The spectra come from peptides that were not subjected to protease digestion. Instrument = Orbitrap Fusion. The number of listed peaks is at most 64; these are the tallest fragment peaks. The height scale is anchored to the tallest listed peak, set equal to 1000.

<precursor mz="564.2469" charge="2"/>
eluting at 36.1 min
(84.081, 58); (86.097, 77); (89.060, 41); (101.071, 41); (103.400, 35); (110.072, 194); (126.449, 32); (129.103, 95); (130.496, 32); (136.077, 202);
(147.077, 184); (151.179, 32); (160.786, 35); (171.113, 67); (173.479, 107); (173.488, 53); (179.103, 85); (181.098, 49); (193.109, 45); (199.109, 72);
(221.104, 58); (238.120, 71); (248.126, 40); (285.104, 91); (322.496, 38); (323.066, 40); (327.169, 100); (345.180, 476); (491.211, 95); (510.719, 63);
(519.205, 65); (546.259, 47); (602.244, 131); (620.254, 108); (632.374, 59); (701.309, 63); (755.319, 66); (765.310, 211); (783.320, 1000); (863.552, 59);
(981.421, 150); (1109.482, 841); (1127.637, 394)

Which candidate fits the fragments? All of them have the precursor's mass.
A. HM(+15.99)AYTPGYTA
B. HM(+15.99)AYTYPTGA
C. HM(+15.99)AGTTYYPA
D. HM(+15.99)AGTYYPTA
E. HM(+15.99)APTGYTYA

HM(+15.99)AYTYPTGA, choice B. Per candidate, the matched b and y ions number 3 for A, 9 for B, 1 for C, 1 for D and 1 for E.

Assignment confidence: very high
Annotation: 110.072 imm. H | 136.077 imm. Y | 147.077 y2 | 171.113 int(PT-CO) | 181.098 int(PT-H2O) | 199.109 int(PT) | 221.104 b2-CH4SO | 248.126 y3 | 285.104 b2 | 327.169 y4-H2O | 345.180 y4 | 491.211 b8^2 | 510.719 b9-H2O^2 | 519.205 b4 | 602.244 b5-H2O | 620.254 b5 | 755.319 a6 | 765.310 b6-H2O | 783.320 b6 | 981.421 b8